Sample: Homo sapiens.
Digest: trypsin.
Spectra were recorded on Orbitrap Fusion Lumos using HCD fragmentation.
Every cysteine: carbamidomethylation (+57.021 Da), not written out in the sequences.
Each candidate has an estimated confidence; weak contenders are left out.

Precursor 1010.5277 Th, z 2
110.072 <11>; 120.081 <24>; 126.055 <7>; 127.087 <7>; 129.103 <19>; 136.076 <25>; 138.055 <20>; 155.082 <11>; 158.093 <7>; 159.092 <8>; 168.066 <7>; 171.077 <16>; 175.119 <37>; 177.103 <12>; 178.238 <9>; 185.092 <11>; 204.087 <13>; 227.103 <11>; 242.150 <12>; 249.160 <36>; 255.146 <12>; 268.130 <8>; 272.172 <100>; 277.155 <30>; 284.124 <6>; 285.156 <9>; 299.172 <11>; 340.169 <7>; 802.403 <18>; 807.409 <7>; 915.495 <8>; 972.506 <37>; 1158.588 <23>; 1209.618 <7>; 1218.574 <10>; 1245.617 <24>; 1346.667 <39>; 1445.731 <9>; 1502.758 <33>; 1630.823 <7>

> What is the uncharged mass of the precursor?
Neutral mass: 2019.041 Da; formula: (m/z − 1.00728) × 2.

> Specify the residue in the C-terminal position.
K, that is, lysine.

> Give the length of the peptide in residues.
A total of 18 residues.

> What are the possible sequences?
* YILQGVTSWGLGCARPNK | almost certain

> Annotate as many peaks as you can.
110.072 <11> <unassigned>; 120.081 <24> <unassigned>; 126.055 <7> <unassigned>; 127.087 <7> <unassigned>; 129.103 <19> <y1-H2O>; 136.076 <25> <imm(Y)>; 138.055 <20> <unassigned>; 155.082 <11> <unassigned>; 158.093 <7> <unassigned>; 159.092 <8> <imm(W)>; 168.066 <7> <unassigned>; 171.077 <16> <unassigned>; 175.119 <37> <unassigned>; 177.103 <12> <unassigned>; 178.238 <9> <unassigned>; 185.092 <11> <unassigned>; 204.087 <13> <unassigned>; 227.103 <11> <unassigned>; 242.150 <12> <internal-LQ>; 249.160 <36> <a2>; 255.146 <12> <unassigned>; 268.130 <8> <unassigned>; 272.172 <100> <unassigned>; 277.155 <30> <b2>; 284.124 <6> <unassigned>; 285.156 <9> <internal-QGV>; 299.172 <11> <internal-LQG>; 340.169 <7> <unassigned>; 802.403 <18> <y7>; 807.409 <7> <y15-NH3++>; 915.495 <8> <y8>; 972.506 <37> <y9>; 1158.588 <23> <y10>; 1209.618 <7> <unassigned>; 1218.574 <10> <unassigned>; 1245.617 <24> <y11>; 1346.667 <39> <y12>; 1445.731 <9> <y13>; 1502.758 <33> <y14>; 1630.823 <7> <y15>

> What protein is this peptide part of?
Plasminogen (PLG, P00747), residues 772 to 789 (other genes whose proteins hold it: 1).